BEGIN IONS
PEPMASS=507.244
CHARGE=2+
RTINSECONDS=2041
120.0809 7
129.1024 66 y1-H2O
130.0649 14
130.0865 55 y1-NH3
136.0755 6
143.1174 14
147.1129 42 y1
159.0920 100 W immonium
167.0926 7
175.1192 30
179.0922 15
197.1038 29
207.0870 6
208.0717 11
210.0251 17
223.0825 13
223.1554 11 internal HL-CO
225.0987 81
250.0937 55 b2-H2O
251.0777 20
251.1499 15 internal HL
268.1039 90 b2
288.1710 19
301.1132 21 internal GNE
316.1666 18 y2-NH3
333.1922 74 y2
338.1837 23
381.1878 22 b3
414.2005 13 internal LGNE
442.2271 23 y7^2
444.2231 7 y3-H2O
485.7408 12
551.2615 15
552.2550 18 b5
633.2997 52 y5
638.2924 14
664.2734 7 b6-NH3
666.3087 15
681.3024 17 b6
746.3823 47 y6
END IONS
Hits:
- [Carbamyl]-SHLGNEWK 0.90
Mods: carbamylation on the N-terminus
Elemental formula: C44H64N14O14
Monoisotopic mass: 1012.4726 Da
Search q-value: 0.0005
Taxon: Arabidopsis thaliana
Precursor neutral mass: 1012.473 Da
Residues the ladder does not order: G4-N5

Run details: The biological source of the sample is Arabidopsis thaliana. Cleavage enzyme: trypsin. Tandem mass spectra were obtained on Q Exactive by means of HCD fragmentation.